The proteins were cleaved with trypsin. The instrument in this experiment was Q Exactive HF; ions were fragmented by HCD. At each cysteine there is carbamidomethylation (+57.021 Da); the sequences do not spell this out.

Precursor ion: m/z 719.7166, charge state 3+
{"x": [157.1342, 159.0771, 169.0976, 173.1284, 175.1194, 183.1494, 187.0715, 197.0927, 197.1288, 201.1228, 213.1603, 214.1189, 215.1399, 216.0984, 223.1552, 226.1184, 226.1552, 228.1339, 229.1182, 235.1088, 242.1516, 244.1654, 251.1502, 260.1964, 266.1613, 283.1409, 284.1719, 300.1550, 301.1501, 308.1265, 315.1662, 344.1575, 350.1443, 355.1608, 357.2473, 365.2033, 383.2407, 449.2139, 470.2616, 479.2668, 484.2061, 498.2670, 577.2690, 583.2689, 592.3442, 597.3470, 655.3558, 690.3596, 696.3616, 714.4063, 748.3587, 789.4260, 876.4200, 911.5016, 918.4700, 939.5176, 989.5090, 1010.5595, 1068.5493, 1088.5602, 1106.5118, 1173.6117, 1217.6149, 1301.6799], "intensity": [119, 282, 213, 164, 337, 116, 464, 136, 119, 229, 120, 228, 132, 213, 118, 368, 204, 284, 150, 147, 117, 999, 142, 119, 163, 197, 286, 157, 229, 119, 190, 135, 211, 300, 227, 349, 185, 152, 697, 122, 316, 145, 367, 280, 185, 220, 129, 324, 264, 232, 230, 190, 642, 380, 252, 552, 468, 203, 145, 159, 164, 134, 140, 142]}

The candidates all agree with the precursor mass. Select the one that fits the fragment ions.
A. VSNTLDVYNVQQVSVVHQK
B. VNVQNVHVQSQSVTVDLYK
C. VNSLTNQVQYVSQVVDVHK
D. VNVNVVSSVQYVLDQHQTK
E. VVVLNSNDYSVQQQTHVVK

The answer is C.

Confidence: firm, 99%
Ions assigned:
284.1719,y2 +HK
383.2407,y3 +V
498.2670,y4 +D
597.3470,y5 +V
911.5016,y8 +SQV
1010.5595,y9 +V
1173.6117,y10 +Y
1301.6799,y11 +Q
214.1189,b2 +VN
301.1501,b3 +S
266.1613,y2-H2O
197.0927,b2-NH3
283.1409,b3-H2O